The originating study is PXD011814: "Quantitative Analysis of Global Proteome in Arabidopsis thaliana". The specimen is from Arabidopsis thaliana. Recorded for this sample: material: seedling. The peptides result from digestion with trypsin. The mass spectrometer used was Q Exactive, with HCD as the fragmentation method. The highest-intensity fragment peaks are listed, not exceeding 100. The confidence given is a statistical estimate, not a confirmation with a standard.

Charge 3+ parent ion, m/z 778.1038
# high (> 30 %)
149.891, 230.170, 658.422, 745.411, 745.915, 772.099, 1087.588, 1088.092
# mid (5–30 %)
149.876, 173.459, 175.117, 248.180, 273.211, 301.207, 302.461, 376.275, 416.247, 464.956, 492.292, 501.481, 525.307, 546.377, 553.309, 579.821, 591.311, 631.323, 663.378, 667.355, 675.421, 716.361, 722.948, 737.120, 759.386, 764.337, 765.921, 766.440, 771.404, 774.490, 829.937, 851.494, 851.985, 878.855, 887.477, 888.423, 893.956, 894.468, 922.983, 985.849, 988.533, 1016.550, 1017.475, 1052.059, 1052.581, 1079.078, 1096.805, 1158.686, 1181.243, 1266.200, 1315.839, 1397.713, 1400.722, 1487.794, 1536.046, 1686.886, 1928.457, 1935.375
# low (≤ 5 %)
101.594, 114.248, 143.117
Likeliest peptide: (tmt)-AGSGEGAEEPSK(tmt)VEGLK(tmt) (99%)
Chemical formula: C92[13C]12H173N22[15N]3O34
Error: +0.2 ppm
Matched intensity: 32%
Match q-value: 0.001
Residues whose order the peaks leave open: G2-E5, G6-A7, P10-K12, G15-L16
Marked peaks: 230.17 = whole tag | 658.42 = y8++ | 772.10 = p-H2O+++ | 1017.48 = b9 | 376.28 = y1 | 888.42 = b8 | 1016.55 = y16++ | 546.38 = y3 | 301.21 = b1 | 1315.84 = y8 | 774.49 = y5 | 675.42 = y4 | 631.32 = b5 | 722.95 = y9++ | 851.49 = y12++ | 759.39 = b7 | 273.21 = a1 | 771.40 = b12-NH3++ | 893.96 = b14++